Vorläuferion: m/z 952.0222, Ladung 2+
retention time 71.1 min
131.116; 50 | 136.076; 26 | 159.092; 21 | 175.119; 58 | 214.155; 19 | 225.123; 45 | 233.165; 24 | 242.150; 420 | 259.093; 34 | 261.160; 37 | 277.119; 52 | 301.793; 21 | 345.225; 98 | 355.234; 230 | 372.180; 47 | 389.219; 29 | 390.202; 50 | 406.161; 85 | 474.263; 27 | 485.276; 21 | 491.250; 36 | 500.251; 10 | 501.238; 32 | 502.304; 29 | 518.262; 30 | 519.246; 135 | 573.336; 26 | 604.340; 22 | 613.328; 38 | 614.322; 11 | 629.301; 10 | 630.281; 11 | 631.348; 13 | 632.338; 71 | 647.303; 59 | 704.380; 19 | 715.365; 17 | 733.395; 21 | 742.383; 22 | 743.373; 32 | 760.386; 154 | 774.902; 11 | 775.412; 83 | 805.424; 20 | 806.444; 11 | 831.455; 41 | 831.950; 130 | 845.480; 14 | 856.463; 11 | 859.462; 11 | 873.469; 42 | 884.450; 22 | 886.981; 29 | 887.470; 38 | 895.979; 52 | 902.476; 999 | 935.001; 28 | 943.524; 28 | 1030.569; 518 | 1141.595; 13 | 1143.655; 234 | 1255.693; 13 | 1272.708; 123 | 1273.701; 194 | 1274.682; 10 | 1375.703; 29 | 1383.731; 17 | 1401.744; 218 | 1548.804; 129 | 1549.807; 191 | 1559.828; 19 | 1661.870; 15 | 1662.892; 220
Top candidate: IQLFEEIKPTMVEGLR
Posterior probability: 99%
Calculated monoisotopic mass: 1902.0285 Da | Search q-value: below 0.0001 | From protein: ubiquitinyl hydrolase 1 (SMACR_02643, A0A8S9A397) | Residues: 781-796 | Residues whose order the peaks leave open: I1-Q2, G14-L15
Fragment annotation:
175.119 → y1
214.155 → a2
225.123 → b2-NH3
233.165 → int LF-CO
242.150 → b2
259.093 → int EE
261.160 → int LF
277.119 → int FE
345.225 → y3
355.234 → b3
389.219 → int QLF
390.202 → int LFE
406.161 → int FEE
474.263 → y4
485.276 → b4-NH3
502.304 → b4
518.262 → int QLFE
519.246 → int LFEE
573.336 → y5
613.328 → b5-H2O
614.322 → b5-NH3
631.348 → b5
704.380 → y6
742.383 → b6-H2O
743.373 → b6-NH3
760.386 → b6
774.902 → y13²⁺
805.424 → y7
831.455 → y14²⁺
845.480 → a7
856.463 → b15-NH3²⁺
873.469 → b7
902.476 → y8
943.524 → precursor-NH3²⁺
1030.569 → y9
1143.655 → y10
1272.708 → y11
1383.731 → y12-H2O
1401.744 → y12
1548.804 → y13
1549.807 → y13 isotope
1661.870 → y14

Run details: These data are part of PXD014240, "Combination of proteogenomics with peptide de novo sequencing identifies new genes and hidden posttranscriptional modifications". Taxon: Sordaria macrospora. The sample: strain: R19027 (wild type); genotype: wild type; genome: PRJNA391581; material: mycelium; time: 7 days; medium: BMM liquid medium; method: trypsin digestion, pH 8. The digest was prepared with trypsin.